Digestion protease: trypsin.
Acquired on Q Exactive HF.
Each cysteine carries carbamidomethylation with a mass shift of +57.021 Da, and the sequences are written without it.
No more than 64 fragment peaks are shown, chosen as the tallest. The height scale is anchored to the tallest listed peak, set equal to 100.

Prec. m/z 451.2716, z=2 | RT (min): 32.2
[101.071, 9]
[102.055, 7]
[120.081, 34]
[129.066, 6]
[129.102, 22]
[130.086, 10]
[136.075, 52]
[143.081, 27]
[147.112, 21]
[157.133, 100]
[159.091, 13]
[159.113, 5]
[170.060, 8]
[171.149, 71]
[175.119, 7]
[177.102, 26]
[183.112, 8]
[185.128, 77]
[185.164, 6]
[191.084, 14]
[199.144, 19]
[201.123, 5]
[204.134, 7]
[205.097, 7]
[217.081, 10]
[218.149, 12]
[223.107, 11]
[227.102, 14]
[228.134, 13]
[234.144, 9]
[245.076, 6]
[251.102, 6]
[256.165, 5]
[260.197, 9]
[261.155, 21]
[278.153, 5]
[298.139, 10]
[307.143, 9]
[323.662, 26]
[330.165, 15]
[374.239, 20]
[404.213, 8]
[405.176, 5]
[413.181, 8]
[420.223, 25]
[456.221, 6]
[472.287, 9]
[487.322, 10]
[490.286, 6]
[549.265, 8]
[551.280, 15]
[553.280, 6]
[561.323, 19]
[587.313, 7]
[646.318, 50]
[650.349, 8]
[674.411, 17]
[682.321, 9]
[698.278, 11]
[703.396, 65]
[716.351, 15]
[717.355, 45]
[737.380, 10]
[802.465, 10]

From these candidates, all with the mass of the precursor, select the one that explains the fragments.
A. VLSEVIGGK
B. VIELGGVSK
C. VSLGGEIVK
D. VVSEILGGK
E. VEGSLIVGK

Answer: D
The b and y ions that match come to 5 for A, 3 for B, 2 for C, 8 for D and 3 for E.

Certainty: almost certain
Identified fragments: 171.149 [a2]; 703.396 [y7]; 129.102 [y1-H2O]; 147.112 [y1]; 261.155 [y3]; 374.239 [y4]; 199.144 [b2]; 330.165 [SEI internal]; 228.134 [LGG internal]; 802.465 [y8]; 487.322 [y5]; 130.086 [y1-NH3]; 204.134 [y2]; 102.055 [immonium E]